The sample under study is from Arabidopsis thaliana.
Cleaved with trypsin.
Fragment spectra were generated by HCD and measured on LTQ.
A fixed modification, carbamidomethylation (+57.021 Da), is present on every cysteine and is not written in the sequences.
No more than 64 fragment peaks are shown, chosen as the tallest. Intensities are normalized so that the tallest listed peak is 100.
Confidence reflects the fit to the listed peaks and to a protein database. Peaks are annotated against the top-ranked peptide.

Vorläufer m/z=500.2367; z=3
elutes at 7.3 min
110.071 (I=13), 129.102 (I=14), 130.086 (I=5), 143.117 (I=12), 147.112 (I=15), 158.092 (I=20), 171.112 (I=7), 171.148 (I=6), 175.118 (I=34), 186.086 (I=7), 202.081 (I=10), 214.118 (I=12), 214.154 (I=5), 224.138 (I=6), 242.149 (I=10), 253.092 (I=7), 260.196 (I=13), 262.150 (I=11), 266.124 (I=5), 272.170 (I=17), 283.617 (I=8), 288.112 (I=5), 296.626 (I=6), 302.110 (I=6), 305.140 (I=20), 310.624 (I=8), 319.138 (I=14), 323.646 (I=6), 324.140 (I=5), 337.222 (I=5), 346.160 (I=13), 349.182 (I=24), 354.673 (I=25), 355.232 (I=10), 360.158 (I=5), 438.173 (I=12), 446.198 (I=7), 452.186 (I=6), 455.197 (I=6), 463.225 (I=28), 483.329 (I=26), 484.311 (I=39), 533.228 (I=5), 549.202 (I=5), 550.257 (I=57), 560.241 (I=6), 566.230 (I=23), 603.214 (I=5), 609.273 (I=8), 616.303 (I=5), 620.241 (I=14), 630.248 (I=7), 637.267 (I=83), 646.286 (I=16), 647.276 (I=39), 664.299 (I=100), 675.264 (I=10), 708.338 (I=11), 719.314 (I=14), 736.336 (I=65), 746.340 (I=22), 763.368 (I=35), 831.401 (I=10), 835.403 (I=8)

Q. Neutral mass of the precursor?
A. Result 1497.688 Da; calc: (m/z − 1.00728) × 3.

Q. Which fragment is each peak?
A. {"175.118": "y1 +R", "262.150": "y2 +S", "349.182": "y3 +S", "463.225": "y4 +N", "550.257": "y5 +S", "664.299": "y6 +N", "763.368": "y7 +V", "186.086": "b2 +NA", "438.173": "b4 +DH", "566.230": "b5 +Q", "283.617": "b5++", "637.267": "b6 +A", "319.138": "b6++", "736.336": "b7 +V", "835.403": "b8 +V", "446.198": "y4-NH3", "533.228": "y5-NH3", "646.286": "y6-H2O", "647.276": "y6-NH3", "323.646": "y6-H2O++", "324.140": "y6-NH3++", "746.340": "y7-NH3", "549.202": "b5-NH3", "620.241": "b6-NH3", "310.624": "b6-NH3++", "719.314": "b7-NH3", "360.158": "b7-NH3++", "158.092": "a2", "609.273": "a6", "708.338": "a7", "143.117": "AV-CO internal", "171.112": "AV internal", "202.081": "NS internal", "214.118": "VN internal", "253.092": "DH internal", "266.124": "HQ internal", "452.186": "ADHQ internal", "110.071": "imm(H)"}

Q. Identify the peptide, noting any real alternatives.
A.
1) NADHQAVVNSNSSR | 99%

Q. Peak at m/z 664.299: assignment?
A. The ion at m/z 664.299 is y6, corresponding to the last 6 residues (NSNSSR), charge 1+.

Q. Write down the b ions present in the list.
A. b2, b4, b5, b6, b7 and b8.

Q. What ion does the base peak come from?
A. The peak at m/z 664.299 is assigned to y6, which represents the last 6 residues (NSNSSR), charge 1+.

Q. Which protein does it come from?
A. Naringenin,2-oxoglutarate 3-dioxygenase (F3H, Q9S818), residues 272 to 285 (shared; other genes: 3).